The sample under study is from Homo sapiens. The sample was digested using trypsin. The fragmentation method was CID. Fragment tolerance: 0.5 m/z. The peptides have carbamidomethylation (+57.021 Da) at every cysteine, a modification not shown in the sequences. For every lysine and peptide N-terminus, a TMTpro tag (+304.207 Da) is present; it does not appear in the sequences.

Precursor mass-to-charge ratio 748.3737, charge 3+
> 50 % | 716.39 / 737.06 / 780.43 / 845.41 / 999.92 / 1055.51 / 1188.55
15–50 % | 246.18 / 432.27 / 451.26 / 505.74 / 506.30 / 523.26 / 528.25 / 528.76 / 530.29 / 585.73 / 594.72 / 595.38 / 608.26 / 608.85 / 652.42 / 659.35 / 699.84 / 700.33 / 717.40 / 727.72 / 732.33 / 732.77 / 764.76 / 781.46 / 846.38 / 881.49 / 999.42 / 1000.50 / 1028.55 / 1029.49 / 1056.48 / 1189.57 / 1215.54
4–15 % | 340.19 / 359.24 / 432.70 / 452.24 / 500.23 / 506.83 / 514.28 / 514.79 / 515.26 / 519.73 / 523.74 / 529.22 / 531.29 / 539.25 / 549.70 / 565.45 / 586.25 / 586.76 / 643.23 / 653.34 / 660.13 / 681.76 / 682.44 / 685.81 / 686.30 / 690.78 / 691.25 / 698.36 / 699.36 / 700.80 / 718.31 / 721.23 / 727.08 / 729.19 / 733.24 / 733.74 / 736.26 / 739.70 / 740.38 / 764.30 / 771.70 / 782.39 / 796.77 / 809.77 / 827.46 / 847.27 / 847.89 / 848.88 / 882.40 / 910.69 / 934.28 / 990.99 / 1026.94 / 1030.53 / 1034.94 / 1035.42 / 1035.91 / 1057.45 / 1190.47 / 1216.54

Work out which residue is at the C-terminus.
Arginine (R).

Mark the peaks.
246.18 (y2+ +AR); 359.24 (y3+ +I); 530.29 (y5+ +GN); 659.35 (y6+ +E); 716.39 (y7+ +G); 845.41 (y8+ +E); 1055.51 (y10+ +PI); 528.25 (y10++); 1215.54 (y11+ +C); 608.26 (y11++); 681.76 (y12++ +M(+15.99)); 732.33 (y13++ +T); 539.25 (b2+ +FS); 652.42 (b3+ +I); 780.43 (b4+ +Q); 881.49 (b5+ +T); 1028.55 (b6+ +M(+15.99)); 1188.55 (b7+ +C); 643.23 (b8++ +P); 699.84 (b9++ +I); 764.30 (b10++ +E); 999.92 (b15++); 1034.94 (b16++ +A); 698.36 (y7-H2O+); 531.29 (y5+ isotope); 653.34 (b3+ isotope); 717.40 (y7+ isotope); 781.46 (b4+ isotope); 846.38 (y8+ isotope); 882.40 (b5+ isotope); 1029.49 (b6+ isotope); 1056.48 (y10+ isotope); 1189.57 (b7+ isotope); 1216.54 (y11+ isotope)

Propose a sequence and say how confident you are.
FSIQTM(+15.99)CPIEGEGNIAR, near certain, 99%